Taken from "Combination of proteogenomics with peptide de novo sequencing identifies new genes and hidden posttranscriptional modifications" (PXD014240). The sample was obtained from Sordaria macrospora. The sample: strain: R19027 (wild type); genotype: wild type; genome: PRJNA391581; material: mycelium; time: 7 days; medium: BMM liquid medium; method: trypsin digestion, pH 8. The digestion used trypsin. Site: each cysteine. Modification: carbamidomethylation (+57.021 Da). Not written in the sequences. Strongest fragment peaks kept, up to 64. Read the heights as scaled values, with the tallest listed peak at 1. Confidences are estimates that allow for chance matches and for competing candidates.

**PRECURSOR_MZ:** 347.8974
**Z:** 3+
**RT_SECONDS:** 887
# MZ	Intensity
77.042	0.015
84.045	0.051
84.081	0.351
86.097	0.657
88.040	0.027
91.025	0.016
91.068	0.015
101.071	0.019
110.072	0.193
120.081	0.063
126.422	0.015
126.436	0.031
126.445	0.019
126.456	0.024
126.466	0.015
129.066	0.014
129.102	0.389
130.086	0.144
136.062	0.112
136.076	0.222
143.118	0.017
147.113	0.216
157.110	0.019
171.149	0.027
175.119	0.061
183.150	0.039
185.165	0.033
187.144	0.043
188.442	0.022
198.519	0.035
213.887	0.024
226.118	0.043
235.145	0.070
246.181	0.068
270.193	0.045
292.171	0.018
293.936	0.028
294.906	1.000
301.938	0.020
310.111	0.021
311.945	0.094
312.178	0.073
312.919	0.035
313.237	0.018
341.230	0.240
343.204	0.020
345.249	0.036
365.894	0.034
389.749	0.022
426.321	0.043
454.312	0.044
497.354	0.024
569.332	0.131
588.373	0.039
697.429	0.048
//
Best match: RLALDKVVK (0.99)
Mods: none; Elemental formula: C47H88N14O12; Calculated mass: 1040.6706 Da; Error: -0.2 ppm; Backbone bonds with an ion: 7 of 8; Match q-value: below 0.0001; Source protein: K Homology domain-containing protein (SMACR_04885, A0A8S8ZYY1); Protein's organism: Sordaria macrospora; Precursor neutral mass: 1040.670 Da; Residues whose order the peaks leave open: R1-L2
Explained peaks: 84.081 immonium K-NH3, 86.097 immonium L/I, 88.040 immonium D, 129.102 y1-H2O, 130.086 y1-NH3, 147.113 y1, 246.181 y2, 270.193 b2, 313.237 a3, 341.230 b3, 345.249 y3, 389.749 b7-H2O++, 426.321 a4, 454.312 b4, 569.332 b5, 588.373 y5, 697.429 b6